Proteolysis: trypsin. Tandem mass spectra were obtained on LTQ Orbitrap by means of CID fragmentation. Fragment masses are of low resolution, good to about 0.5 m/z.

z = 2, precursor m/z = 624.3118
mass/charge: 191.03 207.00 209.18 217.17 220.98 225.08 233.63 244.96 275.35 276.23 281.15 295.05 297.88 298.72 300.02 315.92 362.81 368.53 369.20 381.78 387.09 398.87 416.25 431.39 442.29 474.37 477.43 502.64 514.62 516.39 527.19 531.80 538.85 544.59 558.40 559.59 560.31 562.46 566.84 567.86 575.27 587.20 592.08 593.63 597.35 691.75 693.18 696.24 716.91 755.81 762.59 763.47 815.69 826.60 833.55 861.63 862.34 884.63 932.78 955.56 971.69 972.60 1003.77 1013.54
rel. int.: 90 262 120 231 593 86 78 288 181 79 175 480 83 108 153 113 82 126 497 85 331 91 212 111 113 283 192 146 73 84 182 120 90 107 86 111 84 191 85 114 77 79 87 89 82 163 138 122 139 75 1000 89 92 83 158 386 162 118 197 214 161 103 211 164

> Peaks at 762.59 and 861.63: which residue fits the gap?
The peaks are 99.04 apart, matching valine (V) with residue mass 99.07.

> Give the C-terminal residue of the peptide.
K, that is, lysine.

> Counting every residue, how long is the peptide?
12 residues in total.

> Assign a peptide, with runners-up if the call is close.
DEAAVAEGTEKK
Est. probability: 99%

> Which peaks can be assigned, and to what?
275.35 [y2], 562.46 [y5], 762.59 [y7], 861.63 [y8], 431.39 [y8^2], 932.78 [y9], 1003.77 [y10], 502.64 [y10^2], 387.09 [b4], 369.20 [b4-H2O], 826.60 [b9-H2O], 955.56 [b10-H2O], 217.17 [a2], 763.47 [y7 M+1]

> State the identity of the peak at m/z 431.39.
m/z 431.39 is identified as y8^2, representing the last 8 residues (VAEGTEKK), charge 2+.

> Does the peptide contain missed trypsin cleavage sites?
No cut occurred after K11, so the count is 1.